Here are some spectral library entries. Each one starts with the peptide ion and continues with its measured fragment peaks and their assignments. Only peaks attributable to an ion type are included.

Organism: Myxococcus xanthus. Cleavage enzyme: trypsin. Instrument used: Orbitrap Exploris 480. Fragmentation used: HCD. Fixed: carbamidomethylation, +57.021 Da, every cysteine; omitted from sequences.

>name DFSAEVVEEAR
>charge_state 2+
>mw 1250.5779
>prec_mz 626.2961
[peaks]
263.103=43 (b(2))
270.109=4 (int SAE-H2O)
288.119=16 (int SAE)
300.156=5 (int AEV)
302.159=3 (y(5)^2)
322.138=3 (a(3))
332.124=37 (b(3)-H2O)
350.135=19 (b(3))
387.190=6 (int SAEV)
403.161=20 (b(4)-H2O)
421.175=3 (b(4))
486.242=5 (y(9)-H2O^2)
504.242=33 (y(4))
522.216=3 (a(5))
532.201=5 (b(5)-H2O)
550.214=12 (b(5))
586.279=2 (y(5)-NH3)
603.310=71 (y(5))
617.297=4 (precursor-H2O^2)
631.276=3 (b(6)-H2O)
702.378=70 (y(6))
813.407=5 (y(7)-H2O)
831.420=76 (y(7))
902.458=53 (y(8))
971.479=6 (y(9)-H2O)
989.489=100 (y(9))
Conf.: 99%

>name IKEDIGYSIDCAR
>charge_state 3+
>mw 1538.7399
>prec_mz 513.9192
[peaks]
276.065=3 (int DC)
286.140=6 (int DIG)
317.653=3 (y(5)^2)
389.158=3 (y(3)-NH3)
406.187=31 (y(3))
415.183=3 (int EDIG)
486.254=8 (b(4))
504.186=4 (y(4)-NH3)
521.214=100 (y(4))
634.297=36 (y(5))
656.361=14 (b(6))
703.316=4 (y(6)-H2O)
721.330=52 (y(6))
819.424=8 (b(7))
884.391=4 (y(7))
888.445=8 (b(8)-H2O)
906.456=11 (b(8))
923.408=4 (y(8)-H2O)
941.419=4 (y(8))
Conf.: 99%

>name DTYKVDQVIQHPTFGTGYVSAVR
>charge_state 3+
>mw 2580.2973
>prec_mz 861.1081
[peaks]
292.165=19 (int YK)
362.136=14 (b(3)-H2O)
508.239=8 (b(4))
607.310=24 (b(5))
627.826=38 (y(12)^2)
664.333=28 (b(11)^2)
687.349=17 (y(13)-H2O^2)
696.356=21 (y(13)^2)
722.349=13 (b(6))
734.727=22 (y(20)^3)
751.401=18 (y(7))
760.393=8 (y(14)^2)
763.371=22 (b(13)^2)
816.932=13 (y(15)^2)
822.762=15 (y(22)^3)
850.400=24 (b(7))
855.114=26 (precursor-H2O^3)
855.438=54 (precursor-NH3^3)
909.482=22 (y(9))
930.489=12 (y(17)^2)
949.461=17 (b(8))
988.004=42 (y(18)^2)
1037.539=47 (y(19)^2)
1056.556=18 (y(10))
1062.547=9 (b(9))
1101.593=19 (y(20)^2)
1157.585=15 (y(11))
1190.607=22 (b(10))
1254.645=100 (y(12))
1327.665=20 (b(11))
1391.720=14 (y(13))
1519.767=8 (y(14))
Conf.: 99%